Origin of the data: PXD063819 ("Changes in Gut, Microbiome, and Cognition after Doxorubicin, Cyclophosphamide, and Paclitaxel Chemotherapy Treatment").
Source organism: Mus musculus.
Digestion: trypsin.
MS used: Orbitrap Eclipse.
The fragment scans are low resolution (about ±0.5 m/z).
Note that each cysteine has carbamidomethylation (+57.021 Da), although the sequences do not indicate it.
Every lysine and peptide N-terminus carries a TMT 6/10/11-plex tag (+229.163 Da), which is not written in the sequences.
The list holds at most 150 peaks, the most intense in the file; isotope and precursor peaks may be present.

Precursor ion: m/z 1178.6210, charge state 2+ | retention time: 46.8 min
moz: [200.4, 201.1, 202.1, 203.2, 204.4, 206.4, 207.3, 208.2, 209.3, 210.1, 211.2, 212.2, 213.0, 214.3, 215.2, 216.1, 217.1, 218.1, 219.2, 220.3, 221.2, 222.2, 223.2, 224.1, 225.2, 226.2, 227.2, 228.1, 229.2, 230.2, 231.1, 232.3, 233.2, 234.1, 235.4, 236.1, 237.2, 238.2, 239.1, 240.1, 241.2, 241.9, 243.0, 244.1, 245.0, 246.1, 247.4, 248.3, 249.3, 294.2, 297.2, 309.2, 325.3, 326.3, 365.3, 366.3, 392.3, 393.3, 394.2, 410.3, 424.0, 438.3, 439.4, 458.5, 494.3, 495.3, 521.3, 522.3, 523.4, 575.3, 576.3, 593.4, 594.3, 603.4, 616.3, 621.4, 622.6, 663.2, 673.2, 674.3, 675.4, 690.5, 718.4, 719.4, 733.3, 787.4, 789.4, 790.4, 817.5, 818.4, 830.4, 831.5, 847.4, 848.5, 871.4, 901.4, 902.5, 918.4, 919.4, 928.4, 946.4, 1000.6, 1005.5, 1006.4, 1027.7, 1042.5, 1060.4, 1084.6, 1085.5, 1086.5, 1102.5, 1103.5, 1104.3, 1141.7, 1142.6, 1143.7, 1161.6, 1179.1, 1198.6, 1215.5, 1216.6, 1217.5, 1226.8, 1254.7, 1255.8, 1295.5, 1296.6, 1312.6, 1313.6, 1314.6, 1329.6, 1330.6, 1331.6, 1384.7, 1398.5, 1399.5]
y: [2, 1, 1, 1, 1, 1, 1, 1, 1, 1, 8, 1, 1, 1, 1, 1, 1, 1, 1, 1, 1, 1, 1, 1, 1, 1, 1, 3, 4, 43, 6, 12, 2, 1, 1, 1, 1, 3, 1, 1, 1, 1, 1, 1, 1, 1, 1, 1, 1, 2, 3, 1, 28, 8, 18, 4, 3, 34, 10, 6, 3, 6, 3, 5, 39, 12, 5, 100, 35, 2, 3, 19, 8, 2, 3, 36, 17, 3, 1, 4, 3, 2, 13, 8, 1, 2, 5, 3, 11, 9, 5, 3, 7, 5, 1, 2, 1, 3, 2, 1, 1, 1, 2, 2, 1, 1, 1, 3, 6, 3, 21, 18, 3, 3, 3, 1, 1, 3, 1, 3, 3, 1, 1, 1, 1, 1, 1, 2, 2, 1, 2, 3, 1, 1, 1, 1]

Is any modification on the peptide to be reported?
No modifications to list.

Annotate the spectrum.
y2 +GR at 232.3 | y5 +TNE at 576.3 | y6 +S at 663.2 | y8 +PS at 847.4 | y9 +A at 918.4 | y10 +S at 1005.5 | y11 +P at 1102.5 | y12 +I at 1215.5 | b1 +Y at 393.3 | b2 +E at 522.3 | b3 +V at 621.4 | b4 +P at 718.4 | b5 +V at 817.5 | b8 +PLN at 1141.7 | y8-NH3 at 830.4 | y9-NH3 at 901.4 | y11-H2O at 1084.6 | y11-NH3 at 1085.5 | b3-H2O at 603.4 | a1 at 365.3 | a2 at 494.3 | a3 at 593.4 | a5 at 789.4 | b1 13C at 394.2 | b2 13C at 523.4 | b3 13C at 622.6 | b4 13C at 719.4 | y8-NH3 13C at 831.5 | y9-NH3 13C at 902.5 | y9 13C at 919.4 | y11-NH3 13C at 1086.5 | y11 13C at 1103.5

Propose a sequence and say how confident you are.
YEVPVPLNIPSAPSSTNEGR
Conf.: secure
Runners-up: none